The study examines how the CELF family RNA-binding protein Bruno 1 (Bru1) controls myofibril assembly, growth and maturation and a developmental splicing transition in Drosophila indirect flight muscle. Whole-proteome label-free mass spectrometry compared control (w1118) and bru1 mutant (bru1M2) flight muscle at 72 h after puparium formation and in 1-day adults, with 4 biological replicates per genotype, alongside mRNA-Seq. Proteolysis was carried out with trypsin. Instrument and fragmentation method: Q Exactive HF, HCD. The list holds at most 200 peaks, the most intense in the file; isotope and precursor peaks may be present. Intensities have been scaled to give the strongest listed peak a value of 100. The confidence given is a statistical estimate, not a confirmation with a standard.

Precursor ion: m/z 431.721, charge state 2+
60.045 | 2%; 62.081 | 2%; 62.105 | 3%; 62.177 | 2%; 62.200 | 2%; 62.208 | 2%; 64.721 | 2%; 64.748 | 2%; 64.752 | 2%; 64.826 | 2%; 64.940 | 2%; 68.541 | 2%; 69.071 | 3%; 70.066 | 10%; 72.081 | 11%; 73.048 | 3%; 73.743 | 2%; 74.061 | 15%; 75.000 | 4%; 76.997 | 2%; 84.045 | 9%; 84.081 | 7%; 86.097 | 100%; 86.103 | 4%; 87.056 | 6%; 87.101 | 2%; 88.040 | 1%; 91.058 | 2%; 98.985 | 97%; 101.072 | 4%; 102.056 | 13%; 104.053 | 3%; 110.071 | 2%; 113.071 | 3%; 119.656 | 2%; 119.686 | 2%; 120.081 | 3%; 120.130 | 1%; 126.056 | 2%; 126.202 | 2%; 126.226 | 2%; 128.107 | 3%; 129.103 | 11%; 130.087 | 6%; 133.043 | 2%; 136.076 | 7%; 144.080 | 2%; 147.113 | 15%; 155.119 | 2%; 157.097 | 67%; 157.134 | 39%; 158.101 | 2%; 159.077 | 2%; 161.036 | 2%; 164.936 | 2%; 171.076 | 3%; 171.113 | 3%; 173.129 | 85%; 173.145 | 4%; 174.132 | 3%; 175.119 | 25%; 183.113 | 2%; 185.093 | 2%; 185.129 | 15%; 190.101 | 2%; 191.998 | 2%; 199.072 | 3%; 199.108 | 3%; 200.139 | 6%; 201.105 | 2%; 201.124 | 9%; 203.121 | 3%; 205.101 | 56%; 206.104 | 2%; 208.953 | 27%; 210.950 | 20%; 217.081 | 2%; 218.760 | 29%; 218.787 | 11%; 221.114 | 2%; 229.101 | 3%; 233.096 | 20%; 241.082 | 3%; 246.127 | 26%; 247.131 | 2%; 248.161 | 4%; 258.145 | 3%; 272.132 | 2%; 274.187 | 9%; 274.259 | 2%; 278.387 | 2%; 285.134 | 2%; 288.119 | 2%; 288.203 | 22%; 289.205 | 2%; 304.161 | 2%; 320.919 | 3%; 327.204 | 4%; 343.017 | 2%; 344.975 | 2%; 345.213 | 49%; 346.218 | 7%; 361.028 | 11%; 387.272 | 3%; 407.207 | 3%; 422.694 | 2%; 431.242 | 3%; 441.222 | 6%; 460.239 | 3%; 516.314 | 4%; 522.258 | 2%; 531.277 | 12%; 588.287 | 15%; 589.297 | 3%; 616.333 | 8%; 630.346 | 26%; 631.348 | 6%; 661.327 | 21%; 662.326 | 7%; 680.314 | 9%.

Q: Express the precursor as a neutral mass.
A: 861.427 Da. Working: subtract the proton mass 1.00728 from the m/z, then multiply by 2.

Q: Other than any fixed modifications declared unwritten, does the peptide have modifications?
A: No, there is none to report.

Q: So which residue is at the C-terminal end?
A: Lysine (K).

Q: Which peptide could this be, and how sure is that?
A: TMVADPTK
Conf.: almost certain

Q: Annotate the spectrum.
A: 205.101 a2, 345.213 y3, 630.346 y6, 233.096 b2, 147.113 y1, 74.061 a1, 531.277 y5, 129.103 y1-H2O, 72.081 imm V, 70.066 imm P, 84.081 imm K-NH3, 346.218 y3 13C, 130.087 y1-NH3, 631.348 y6 13C, 248.161 y2, 327.204 y3-H2O, 104.053 imm M, 460.239 y4, 206.104 a2 13C, 88.040 imm D